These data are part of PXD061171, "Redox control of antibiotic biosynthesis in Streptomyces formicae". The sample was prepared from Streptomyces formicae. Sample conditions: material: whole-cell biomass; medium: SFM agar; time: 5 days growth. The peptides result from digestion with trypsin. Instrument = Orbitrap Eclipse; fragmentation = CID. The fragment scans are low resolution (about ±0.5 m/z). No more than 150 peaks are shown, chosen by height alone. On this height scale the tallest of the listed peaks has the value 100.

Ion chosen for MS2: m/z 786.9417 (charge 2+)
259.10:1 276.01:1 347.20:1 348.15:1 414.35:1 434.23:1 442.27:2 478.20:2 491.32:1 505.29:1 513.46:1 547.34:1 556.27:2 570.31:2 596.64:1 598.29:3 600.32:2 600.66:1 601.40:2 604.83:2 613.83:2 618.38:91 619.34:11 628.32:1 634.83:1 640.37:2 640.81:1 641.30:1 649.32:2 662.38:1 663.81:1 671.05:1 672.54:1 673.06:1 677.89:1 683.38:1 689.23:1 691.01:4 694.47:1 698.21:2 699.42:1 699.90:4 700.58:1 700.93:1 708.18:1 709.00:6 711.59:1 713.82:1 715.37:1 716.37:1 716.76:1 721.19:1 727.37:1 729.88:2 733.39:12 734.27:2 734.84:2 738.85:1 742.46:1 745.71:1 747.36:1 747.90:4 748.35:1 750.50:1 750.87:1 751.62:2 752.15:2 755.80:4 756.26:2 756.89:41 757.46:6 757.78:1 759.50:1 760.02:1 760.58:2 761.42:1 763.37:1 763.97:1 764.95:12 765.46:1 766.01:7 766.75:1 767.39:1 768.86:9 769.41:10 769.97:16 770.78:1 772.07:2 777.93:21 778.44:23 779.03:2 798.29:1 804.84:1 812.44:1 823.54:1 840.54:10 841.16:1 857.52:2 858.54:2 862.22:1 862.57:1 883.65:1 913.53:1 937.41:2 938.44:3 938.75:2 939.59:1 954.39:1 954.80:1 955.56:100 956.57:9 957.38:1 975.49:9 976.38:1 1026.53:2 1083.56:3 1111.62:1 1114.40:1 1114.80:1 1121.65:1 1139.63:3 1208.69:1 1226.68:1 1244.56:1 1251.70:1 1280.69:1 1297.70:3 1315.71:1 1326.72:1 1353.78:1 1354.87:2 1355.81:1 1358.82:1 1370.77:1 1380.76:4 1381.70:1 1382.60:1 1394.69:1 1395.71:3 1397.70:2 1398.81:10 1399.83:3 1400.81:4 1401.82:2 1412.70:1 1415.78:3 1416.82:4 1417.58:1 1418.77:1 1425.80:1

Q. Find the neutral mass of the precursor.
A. With 1.00728 as the proton mass, (m/z − 1.00728) × 2 = 1571.869 Da.

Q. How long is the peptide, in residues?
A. The peptide is 11 residues long.

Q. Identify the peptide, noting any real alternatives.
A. [+304.2071]-HRLEDAISATR (prob. 0.99)

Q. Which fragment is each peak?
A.
b5 955.56
y6 618.38
parent-H2O++ 777.93
y7 733.39
y6 isotope 619.34
b10 1398.81
b4 840.54
b5 isotope 956.57
y9 975.49
b10-H2O 1380.76
b2 598.29
b9 1297.70
b10 isotope 1399.83
b5-NH3 938.44
b7 1139.63
y6-H2O 600.32
y7 isotope 734.27
b6 1026.53
b1 442.27
b10-H2O isotope 1381.70
y9 isotope 976.38

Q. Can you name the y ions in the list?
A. y6, y7 and y9.

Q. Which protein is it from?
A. Chaperonin GroEL (groEL, A0A291QDT9), residues 394 to 404; the same sequence is also encoded elsewhere (other genes: 1).

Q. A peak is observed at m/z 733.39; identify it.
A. Identity of m/z 733.39: y7 - the last 7 residues (DAISATR), charge 1+.

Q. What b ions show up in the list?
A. b1, b2, b4, b5, b6, b7, b9 and b10.